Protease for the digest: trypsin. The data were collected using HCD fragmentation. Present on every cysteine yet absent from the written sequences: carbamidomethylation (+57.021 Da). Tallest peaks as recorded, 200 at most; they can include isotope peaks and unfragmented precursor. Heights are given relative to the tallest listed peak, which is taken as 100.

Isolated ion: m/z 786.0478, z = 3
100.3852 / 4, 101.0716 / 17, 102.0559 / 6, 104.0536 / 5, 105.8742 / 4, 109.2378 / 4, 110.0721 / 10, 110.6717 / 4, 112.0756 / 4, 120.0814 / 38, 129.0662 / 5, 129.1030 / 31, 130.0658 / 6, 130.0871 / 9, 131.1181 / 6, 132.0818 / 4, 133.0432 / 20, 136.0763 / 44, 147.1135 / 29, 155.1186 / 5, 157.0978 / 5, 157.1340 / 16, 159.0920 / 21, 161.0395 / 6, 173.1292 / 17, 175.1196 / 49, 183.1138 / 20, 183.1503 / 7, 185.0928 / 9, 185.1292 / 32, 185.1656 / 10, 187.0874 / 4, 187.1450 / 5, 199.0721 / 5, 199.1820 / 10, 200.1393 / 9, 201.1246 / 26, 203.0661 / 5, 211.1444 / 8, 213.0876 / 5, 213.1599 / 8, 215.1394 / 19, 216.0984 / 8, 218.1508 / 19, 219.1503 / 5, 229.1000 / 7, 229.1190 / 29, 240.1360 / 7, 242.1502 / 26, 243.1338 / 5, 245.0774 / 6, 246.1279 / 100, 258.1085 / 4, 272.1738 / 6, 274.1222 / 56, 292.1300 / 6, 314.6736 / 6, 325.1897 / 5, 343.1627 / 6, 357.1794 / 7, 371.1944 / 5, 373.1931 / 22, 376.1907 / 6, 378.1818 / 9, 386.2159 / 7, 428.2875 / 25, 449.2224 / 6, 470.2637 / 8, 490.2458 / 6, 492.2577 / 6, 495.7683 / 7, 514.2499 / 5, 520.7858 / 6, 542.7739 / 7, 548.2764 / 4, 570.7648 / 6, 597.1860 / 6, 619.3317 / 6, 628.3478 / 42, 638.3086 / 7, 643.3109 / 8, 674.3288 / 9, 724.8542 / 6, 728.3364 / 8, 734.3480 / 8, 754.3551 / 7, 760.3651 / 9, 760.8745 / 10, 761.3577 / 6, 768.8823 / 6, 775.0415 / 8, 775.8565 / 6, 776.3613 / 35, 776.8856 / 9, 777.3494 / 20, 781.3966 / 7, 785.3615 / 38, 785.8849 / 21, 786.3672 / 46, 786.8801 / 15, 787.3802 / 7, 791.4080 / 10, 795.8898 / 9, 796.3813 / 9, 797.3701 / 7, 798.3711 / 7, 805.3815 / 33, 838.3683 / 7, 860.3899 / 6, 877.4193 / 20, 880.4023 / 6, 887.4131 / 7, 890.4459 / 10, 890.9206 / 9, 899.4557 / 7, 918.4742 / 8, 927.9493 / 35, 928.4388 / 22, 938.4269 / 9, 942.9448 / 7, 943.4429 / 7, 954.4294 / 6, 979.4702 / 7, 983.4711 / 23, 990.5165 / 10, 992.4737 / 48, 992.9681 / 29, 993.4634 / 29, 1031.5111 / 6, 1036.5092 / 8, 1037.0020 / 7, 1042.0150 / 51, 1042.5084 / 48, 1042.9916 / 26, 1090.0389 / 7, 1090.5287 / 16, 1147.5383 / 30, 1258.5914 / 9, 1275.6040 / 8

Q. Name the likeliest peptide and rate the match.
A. CLVETYAASFEERNEEPLAK
How sure: very high
Other contenders: n/a

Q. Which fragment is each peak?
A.
147.1135	y1
218.1508	y2
428.2875	y4
724.8542	y12++
760.3651	y13++
795.8898	y14++
877.4193	y15++
927.9493	y16++
992.4737	y17++
1042.0150	y18++
274.1222	b2
373.1931	b3
129.1030	y1-H2O
130.0871	y1-NH3
200.1393	y2-H2O
201.1246	y2-NH3
983.4711	y17-H2O++
1090.0389	y19-NH3++
133.0432	a1
246.1279	a2
102.0559	immonium E
120.0814	immonium F
136.0763	immonium Y
992.9681	y17++ isotope
993.4634	y17++ 2nd isotope
1042.5084	y18++ isotope
Looks chimeric with: ALLQDNIADAVACAK (2+), giving b2 185.1292, y3 378.1818, y7 734.3480, y9 918.4742, y11 1147.5383, y12 1275.6040